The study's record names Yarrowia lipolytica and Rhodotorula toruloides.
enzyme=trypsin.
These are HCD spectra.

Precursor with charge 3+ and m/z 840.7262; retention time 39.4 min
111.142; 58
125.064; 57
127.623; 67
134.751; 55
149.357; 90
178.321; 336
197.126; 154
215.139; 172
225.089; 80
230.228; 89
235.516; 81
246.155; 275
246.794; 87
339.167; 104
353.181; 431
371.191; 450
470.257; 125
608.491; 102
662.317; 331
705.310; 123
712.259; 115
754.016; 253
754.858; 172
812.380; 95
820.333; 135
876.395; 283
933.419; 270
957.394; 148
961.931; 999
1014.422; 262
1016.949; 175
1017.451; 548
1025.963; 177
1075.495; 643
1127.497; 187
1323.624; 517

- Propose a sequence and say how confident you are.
  * EIQVQGNGADGQPVLGHDSQEDAR 0.99

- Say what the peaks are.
  961.931 y19(2+), 1075.495 y21(2+), 1017.451 y20-NH3(2+), 1323.624 y12, 371.191 b3, 353.181 b3-H2O, 662.317 y12(2+), 876.395 y17(2+), 246.155 y2, 933.419 y18(2+), 1014.422 y9, 1127.497 y10, 1025.963 y20(2+), 1016.949 y20-H2O(2+), 754.858 y14(2+), 215.139 a2, 197.126 internal PV, 957.394 y8, 820.333 y7, 470.257 b4, 705.310 y6, 812.380 y15(2+)

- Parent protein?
  Ribonuclease H (FGENESH: predicted gene_1.174, A0A0K3C651, Rhodotorula toruloides), residues 432 to 455; number of other genes with the same peptide: 1.

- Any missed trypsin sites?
  The peptide contains none.

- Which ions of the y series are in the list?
  y2, y6, y7, y8, y9, y10, y12, y14, y15, y17, y18, y19, y20 and y21.

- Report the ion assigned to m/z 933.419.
  The peak at m/z 933.419 comes from y18(2+), that is, the last 18 residues (NGADGQPVLGHDSQEDAR), charge 2+.